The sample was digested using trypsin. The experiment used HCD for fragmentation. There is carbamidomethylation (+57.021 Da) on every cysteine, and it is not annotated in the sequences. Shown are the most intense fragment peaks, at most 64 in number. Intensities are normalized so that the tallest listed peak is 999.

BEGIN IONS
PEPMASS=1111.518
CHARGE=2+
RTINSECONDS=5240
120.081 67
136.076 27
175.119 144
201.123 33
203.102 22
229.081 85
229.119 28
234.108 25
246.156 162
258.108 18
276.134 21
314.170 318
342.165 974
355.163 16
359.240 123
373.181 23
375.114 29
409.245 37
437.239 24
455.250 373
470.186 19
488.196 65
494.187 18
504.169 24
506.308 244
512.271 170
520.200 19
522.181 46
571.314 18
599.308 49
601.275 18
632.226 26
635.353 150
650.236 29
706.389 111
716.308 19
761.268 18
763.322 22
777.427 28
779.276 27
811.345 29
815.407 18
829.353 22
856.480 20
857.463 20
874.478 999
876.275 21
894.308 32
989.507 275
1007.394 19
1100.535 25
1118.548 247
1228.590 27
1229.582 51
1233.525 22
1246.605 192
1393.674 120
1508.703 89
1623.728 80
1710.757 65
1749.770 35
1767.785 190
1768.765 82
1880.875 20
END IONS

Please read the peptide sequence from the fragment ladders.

Precursor at m/z 1111.518 and 2+, hence neutral mass 2221.021 Da.

y ions, from the C-terminus, starting at water plus a proton (19.018):
y1 175.119: +156.101 = R
y2 246.156: +71.037 = A
y3 359.240: +113.084 = L/I
y4 506.308: +147.068 = F
y5 635.353: +129.045 = E
y6 706.389: +71.036 = A
y7 777.427: +71.038 = A
y8 874.478: +97.051 = P
y9 989.507: +115.029 = D
y10 1118.548: +129.041 = E
y11 1246.605: +128.057 = Q
y12 1393.674: +147.069 = F
y13 1508.703: +115.029 = D
y14 1623.728: +115.025 = D
y15 1710.757: +87.029 = S
y16 1767.785: +57.028 = G
y17 1880.875: +113.090 = L/I
Last y ion to MH+: 341.15 = a stretch that the mass alone does not identify

The b-ion series, read from the N-terminus, with a start of 1.007 (one proton):
b2 229.081: +228.074 = perhaps M + P, or N + N (order unknown)
b3 342.165: +113.084 = L/I
b4 455.250: +113.085 = L/I
b5 512.271: +57.021 = G
b6 599.308: +87.037 = S
b8 829.353: +230.045 = perhaps D + D
b? 1233.525: +404.172 = a stretch that the mass alone does not identify

So far the sequence reads {228.074}LLGSDDFQEDPAAEFLAR, with masses in place of the unread parts. L stands for leucine or isoleucine, which have the same mass.

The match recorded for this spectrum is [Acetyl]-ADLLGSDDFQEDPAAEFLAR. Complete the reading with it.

228.074: [Acetyl]-AD, 228.075 by calculation
The peptide's calculated mass is 2221.018 Da.

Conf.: high, 99%
Annotation: 120.081 F immonium, 175.119 y1, 201.123 internal DL-28, 229.081 b2, 229.119 internal DL, 246.156 y2, 258.108 internal QE, 276.134 internal FQ, 314.170 a3, 342.165 b3, 355.163 internal DPAA, 359.240 y3, 375.114 internal GSDD, 437.239 b4-18, 455.250 b4, 470.186 internal QEDP, 506.308 y4, 512.271 b5, 520.200 internal DFQE, 599.308 b6, 635.353 y5, 706.389 y6, 777.427 y7, 811.345 b8-18, 829.353 b8, 874.478 y8, 989.507 y9, 1100.535 y10-18, 1118.548 y10, 1228.590 y11-18, 1229.582 y11-17, 1233.525 b11, 1246.605 y11, 1393.674 y12, 1508.703 y13, 1623.728 y14, 1710.757 y15, 1749.770 y16-18, 1767.785 y16, 1880.875 y17